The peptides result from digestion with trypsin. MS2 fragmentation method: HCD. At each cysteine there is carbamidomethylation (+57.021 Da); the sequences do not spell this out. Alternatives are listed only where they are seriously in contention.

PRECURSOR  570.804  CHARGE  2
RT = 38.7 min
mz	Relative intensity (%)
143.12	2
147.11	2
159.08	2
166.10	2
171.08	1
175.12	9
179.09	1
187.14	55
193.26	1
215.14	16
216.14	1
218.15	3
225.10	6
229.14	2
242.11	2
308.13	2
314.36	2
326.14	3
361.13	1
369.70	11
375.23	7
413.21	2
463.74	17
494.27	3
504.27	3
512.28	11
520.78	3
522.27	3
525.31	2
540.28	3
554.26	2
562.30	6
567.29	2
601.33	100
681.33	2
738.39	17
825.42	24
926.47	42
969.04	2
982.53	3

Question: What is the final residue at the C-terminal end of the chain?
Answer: R, arginine.

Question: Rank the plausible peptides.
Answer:
  TLTSHPETVR (99%)

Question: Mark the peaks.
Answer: 175.12 y(1)+, 187.14 a(2)+, 215.14 b(2)+, 225.10 internal SH, 308.13 internal TSH-H2O, 326.14 internal TSH, 369.70 y(6)++, 375.23 y(3)+, 413.21 y(7)++, 463.74 y(8)++, 504.27 y(4)+, 512.28 a(5)+, 522.27 b(5)-H2O+, 540.28 b(5)+, 562.30 p-NH3++, 601.33 y(5)+, 738.39 y(6)+, 825.42 y(7)+, 926.47 y(8)+

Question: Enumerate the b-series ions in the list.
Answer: b2 and b5.

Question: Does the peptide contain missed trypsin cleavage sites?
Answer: There are none.

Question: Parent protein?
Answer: histidine kinase (B9G79_02905, A0A1Z3N542, Bdellovibrio bacteriovorus), residues 70 to 79.